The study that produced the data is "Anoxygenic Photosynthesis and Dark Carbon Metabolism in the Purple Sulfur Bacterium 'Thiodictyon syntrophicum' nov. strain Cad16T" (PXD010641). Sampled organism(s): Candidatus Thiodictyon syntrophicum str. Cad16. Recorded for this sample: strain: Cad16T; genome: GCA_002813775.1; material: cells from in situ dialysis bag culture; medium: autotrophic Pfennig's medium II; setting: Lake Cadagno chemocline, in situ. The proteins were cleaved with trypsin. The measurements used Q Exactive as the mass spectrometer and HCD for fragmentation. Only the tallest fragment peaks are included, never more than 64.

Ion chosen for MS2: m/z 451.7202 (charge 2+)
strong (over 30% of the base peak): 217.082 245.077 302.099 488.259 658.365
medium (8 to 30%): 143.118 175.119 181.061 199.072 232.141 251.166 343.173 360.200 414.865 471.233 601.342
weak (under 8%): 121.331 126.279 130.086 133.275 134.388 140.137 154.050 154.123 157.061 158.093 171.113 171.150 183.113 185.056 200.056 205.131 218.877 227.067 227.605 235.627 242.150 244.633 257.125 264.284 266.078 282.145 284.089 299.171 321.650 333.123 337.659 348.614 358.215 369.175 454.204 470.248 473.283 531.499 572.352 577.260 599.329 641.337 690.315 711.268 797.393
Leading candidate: DEGLQQGR
Confidence in the match: confident, 99%
Mods: none
Elemental formula: C35H59N13O15
Precursor error: +0.5 ppm
Intensity explained: 76%
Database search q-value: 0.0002
Precursor neutral mass: 901.426 Da
Residues the ladder does not order: D1-E2
Fragment assignments:
  143.12 internal GL-CO
  158.09 y1-NH3
  171.11 internal GL
  175.12 y1
  217.08 a2
  227.07 b2-H2O
  232.14 y2
  242.15 internal LQ
  244.63 y4²⁺
  245.08 b2
  257.13 internal QQ
  284.09 b3-H2O
  299.17 internal GLQ
  302.10 b3
  343.17 y3-NH3
  360.20 y3
  470.25 y4-H2O
  471.23 y4-NH3
  488.26 y4
  601.34 y5
  641.34 y6-NH3
  658.37 y6